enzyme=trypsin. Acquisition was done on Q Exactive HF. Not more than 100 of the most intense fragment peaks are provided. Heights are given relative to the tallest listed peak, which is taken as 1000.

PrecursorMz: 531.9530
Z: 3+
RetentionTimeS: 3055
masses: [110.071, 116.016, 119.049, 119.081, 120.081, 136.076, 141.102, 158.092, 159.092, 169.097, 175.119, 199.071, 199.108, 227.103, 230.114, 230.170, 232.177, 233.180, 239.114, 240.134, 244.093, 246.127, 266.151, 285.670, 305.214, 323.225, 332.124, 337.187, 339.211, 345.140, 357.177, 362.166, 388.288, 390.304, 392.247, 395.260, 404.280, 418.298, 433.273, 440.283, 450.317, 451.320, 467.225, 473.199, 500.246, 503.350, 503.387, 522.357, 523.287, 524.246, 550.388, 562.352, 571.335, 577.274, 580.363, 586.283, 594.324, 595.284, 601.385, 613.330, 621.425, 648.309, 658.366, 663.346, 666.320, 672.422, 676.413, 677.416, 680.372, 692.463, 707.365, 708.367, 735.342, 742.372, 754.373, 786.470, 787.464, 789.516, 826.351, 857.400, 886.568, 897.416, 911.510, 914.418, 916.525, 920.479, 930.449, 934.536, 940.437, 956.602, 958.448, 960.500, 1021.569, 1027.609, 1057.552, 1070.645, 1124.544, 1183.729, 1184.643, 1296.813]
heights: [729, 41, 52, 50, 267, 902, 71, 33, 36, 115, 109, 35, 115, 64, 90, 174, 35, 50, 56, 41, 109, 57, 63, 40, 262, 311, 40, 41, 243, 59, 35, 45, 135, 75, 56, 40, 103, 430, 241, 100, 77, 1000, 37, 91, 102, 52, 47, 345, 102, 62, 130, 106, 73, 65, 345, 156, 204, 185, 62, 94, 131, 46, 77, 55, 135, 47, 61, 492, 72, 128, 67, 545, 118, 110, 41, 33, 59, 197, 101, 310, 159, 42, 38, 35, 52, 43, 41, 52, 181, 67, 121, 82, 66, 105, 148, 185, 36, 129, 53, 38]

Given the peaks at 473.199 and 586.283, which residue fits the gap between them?
Subtraction gives 113.084, which matches the residue mass of leucine or isoleucine (L/I) (113.084).

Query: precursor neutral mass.
1592.837 Da. Working: subtract the proton mass 1.00728 from the m/z, then multiply by 3.

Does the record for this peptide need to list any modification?
Yes - a TMTpro tag on K11.

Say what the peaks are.
451.320: y1+; 580.363: y2+; 677.416: y3+; 339.211: y3++; 911.510: y5+; 230.114: b2+; 345.140: b3+; 473.199: b4+; 586.283: b5+; 754.373: b7+; 562.352: y2-H2O+; 357.177: int DQL; 136.076: imm Y; 305.214: cleaved tag

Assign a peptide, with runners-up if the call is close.
TQDQLPAYPEK[TMTpro]
ID confidence: confident
Could also be: none